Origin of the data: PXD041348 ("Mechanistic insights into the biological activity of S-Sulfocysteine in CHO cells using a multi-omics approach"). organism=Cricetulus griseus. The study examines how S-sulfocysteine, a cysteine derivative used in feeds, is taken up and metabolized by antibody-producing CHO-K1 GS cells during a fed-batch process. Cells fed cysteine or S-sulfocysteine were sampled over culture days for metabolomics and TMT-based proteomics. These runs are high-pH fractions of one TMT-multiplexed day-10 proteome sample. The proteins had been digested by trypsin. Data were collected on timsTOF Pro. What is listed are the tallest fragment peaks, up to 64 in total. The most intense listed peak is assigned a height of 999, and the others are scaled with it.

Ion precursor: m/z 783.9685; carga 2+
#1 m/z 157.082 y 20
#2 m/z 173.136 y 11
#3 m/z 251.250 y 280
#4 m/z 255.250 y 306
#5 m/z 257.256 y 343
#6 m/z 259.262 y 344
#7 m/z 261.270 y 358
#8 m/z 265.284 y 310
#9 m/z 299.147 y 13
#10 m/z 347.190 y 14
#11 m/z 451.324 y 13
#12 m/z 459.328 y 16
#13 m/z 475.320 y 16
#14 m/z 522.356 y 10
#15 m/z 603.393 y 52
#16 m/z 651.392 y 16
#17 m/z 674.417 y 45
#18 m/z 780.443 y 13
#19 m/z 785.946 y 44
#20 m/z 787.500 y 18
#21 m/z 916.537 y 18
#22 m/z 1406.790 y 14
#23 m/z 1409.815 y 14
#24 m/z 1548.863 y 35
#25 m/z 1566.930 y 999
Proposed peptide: (+304.21)-GLQALEEAK(+304.21)
Confidence: probable
Chemical formula: C57[13C]14H121N13[15N]4O21 | Calculated monoisotopic mass: 1565.9274 Da | Bonds covered: 6 of 8 | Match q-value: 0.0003 | Precursor neutral mass: 1565.922 Da
Fragment matches: 451.32 -> y1, 475.32 -> b2, 522.36 -> y2, 651.39 -> y3, 674.42 -> b4, 780.44 -> y4, 787.50 -> b5, 916.54 -> b6, 1566.93 -> parent